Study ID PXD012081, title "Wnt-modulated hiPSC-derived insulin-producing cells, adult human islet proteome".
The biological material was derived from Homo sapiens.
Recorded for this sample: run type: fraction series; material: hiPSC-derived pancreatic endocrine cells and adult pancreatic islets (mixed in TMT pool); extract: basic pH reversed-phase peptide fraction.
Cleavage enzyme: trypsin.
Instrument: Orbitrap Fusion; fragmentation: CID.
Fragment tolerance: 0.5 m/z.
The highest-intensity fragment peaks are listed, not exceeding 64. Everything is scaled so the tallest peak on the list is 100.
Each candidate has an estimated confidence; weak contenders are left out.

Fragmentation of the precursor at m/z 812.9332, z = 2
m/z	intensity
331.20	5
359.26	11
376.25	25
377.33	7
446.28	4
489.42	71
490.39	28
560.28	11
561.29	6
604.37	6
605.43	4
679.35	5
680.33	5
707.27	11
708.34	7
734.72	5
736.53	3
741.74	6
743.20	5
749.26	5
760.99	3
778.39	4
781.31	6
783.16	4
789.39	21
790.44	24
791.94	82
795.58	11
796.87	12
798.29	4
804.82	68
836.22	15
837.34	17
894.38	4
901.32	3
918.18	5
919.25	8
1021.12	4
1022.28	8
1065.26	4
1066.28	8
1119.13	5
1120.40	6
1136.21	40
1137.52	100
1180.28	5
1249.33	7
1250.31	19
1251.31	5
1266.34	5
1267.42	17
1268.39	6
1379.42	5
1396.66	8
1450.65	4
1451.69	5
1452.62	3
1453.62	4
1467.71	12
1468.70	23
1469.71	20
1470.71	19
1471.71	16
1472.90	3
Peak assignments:
331.20,a1
359.26,b1
376.25,y1
377.33,y1 M+1
446.28,b2
489.42,y2
490.39,y2 M+1
560.28,b3
604.37,y3
679.35,a4
707.27,b4
789.39,y5
804.82,prec-NH3 2+
836.22,b5
1136.21,b8
Peptide matches:
1) (tmt)-ESNFEGQDIK(tmt) [0.99]
Formula: C65[13C]8H115N15[15N]2O24; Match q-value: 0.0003; From protein: Ankyrin-2 (ANK2, Q01484); Location: 2985-2994; Protein's organism: Homo sapiens